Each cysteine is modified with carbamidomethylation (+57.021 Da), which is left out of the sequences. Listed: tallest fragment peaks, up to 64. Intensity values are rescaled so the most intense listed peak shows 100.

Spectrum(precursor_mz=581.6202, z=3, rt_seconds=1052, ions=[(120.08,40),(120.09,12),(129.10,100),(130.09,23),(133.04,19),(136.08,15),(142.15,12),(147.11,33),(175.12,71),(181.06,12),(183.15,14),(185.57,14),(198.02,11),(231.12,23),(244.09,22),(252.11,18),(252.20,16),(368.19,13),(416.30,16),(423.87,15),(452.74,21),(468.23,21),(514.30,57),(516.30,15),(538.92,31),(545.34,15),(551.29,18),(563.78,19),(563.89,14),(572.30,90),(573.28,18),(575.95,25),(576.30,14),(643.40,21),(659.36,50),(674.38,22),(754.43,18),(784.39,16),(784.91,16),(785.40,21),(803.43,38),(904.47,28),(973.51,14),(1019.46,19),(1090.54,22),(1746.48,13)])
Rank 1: KHNLCGETEEEKIR, confident, 99%
Elemental formula: C71H119N23O26S
Monoisotopic mass: 1741.8417 Da
Share of listed intensity explained: 27%
Backbone bonds with an ion: 8 of 13
Measured neutral mass: 1741.839 Da
Residues the ladder does not order: H2-C5, G6-E7, K12-I13
Explained peaks: 133.04 imm(C(cam)), 175.12 y1, 416.30 y3, 452.74 y7++, 538.92 y13+++, 545.34 y4, 575.95 precursor-NH3+++, 674.38 y5, 803.43 y6, 904.47 y7, 1090.54 y9

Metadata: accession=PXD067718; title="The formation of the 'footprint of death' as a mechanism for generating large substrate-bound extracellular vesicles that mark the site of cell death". Species sampled: Homo sapiens. Recorded for this sample: strain: A431; treatment: BH3-mimetic cocktail (ABT-737 plus S63845); dose: 2.5 µM ABT-737, 0.5 µM S63845. Protease: trypsin. The fragmentation method was HCD, and the measurements were made on Orbitrap Eclipse.